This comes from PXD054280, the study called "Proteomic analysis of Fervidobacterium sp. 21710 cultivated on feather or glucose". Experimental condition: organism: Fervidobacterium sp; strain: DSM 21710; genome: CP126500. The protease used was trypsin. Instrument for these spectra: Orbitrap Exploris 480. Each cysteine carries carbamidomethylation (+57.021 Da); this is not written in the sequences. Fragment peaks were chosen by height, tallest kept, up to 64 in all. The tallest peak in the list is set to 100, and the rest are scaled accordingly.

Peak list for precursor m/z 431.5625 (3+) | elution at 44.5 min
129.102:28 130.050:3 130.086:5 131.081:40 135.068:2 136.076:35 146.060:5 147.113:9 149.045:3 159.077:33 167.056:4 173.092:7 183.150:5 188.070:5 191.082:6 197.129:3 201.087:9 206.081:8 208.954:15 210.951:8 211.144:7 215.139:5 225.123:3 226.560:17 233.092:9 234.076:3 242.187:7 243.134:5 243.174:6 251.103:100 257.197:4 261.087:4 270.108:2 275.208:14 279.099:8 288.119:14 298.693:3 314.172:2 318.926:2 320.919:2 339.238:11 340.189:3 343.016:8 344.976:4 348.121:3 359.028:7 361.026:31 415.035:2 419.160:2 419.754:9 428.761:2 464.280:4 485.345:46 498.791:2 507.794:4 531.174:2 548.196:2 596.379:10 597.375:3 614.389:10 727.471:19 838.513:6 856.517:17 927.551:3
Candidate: DYSAELEPLKK - 99%
Modified residues: none
Molecular formula: C58H93N13O20
Precursor mass error: -0.2 ppm
Matched intensity: 77%
Backbone bonds with an ion: 8 of 10
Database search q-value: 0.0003
Measured neutral mass: 1291.666 Da
Stretches of unproven order: D1-Y2, P8-L9
Assignments: 129.10 -> y1-H2O, 130.09 -> y1-NH3, 131.08 -> SA-CO internal, 136.08 -> Imm-Y, 147.11 -> y1, 159.08 -> SA internal, 173.09 -> AE-CO internal, 183.15 -> PL-CO internal, 201.09 -> AE internal, 211.14 -> PL internal, 215.14 -> EL-CO internal, 225.12 -> EL-H2O internal, 242.19 -> LK internal, 243.13 -> EL internal, 243.17 -> y4 2+, 251.10 -> a2, 257.20 -> y2-H2O, 261.09 -> b2-H2O, 270.11 -> SAE-H2O internal, 275.21 -> y2, 279.10 -> b2, 288.12 -> SAE internal, 298.69 -> y5-H2O 2+, 314.17 -> AEL internal, 339.24 -> PLK internal, 340.19 -> LEP internal, 348.12 -> b3-H2O, 419.16 -> b4-H2O, 419.75 -> y7-H2O 2+, 428.76 -> y7 2+, 464.28 -> y8 2+, 485.35 -> y4, 498.79 -> y9-H2O 2+, 507.79 -> y9 2+, 548.20 -> b5-H2O, 596.38 -> y5-H2O, 614.39 -> y5, 727.47 -> y6, 838.51 -> y7-H2O, 856.52 -> y7, 927.55 -> y8